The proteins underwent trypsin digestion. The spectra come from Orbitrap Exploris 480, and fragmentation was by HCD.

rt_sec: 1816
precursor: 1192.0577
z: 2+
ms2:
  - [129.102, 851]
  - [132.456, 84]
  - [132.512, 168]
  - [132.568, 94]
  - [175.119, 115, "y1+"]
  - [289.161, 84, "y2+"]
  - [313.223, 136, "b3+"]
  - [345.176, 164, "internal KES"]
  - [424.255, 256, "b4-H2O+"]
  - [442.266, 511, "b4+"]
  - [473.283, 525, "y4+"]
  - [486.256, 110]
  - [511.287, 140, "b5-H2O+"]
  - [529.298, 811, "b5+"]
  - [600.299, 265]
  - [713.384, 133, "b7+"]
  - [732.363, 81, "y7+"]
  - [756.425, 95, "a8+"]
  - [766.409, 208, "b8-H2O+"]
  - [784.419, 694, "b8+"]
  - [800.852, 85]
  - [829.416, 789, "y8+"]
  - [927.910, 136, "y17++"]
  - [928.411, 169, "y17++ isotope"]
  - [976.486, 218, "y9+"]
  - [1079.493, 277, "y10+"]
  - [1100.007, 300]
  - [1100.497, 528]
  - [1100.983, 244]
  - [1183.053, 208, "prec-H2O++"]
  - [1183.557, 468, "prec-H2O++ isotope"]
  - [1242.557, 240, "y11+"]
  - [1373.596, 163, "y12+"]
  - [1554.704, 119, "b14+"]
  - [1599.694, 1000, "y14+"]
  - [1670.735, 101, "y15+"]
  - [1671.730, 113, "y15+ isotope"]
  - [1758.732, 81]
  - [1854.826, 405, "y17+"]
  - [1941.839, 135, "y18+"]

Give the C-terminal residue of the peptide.
Arginine [R].

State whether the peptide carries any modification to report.
No, none to report.

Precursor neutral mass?
First m/z − 1.00728, then × 2: 2382.101 Da.

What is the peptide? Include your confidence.
ALKESPSAPEMYCFPGSDAINR [very high, 99%]

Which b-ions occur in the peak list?
b3, b4, b5, b7, b8 and b14.

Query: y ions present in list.
y1, y2, y4, y7, y8, y9, y10, y11, y12, y14, y15, y17 and y18.